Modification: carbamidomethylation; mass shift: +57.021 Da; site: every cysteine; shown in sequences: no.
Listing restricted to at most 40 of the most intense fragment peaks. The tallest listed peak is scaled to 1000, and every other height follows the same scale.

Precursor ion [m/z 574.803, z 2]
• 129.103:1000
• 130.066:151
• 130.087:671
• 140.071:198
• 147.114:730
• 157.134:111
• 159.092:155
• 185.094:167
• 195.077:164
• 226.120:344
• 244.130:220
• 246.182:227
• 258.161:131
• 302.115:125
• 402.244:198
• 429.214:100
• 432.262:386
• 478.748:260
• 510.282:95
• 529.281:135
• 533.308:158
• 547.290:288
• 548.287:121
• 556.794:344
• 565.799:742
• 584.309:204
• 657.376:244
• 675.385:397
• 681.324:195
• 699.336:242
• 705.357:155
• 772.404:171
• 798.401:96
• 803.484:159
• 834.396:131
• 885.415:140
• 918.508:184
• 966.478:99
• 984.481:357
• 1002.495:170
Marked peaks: 147.114: y1 +K, 246.182: y2 +V, 432.262: y3 +W, 547.290: y4 +D, 675.385: y5 +K, 803.484: y6 +K, 402.244: y6(2+), 918.508: y7 +D, 510.282: y8(2+) +T, 1002.495: b8, 129.103: y1-H2O, 130.087: y1-NH3, 529.281: y4-H2O, 657.376: y5-H2O, 584.309: b5-H2O, 699.336: b6-H2O, 885.415: b7-H2O, 984.481: b8-H2O, 565.799: precursor-H2O(2+), 244.130: int(DK), 302.115: int(DW), 159.092: W immonium
Possible identities:
* ETDKKDWVK, secure, 99%
PTMs: none | Monoisotopic mass: 1147.5873 Da | Explained intensity: 70% | Organism: Homo sapiens | Neutral mass: 1147.591 Da | Residues the ladder does not order: none

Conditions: This one is from Homo sapiens. Fragmentation: HCD.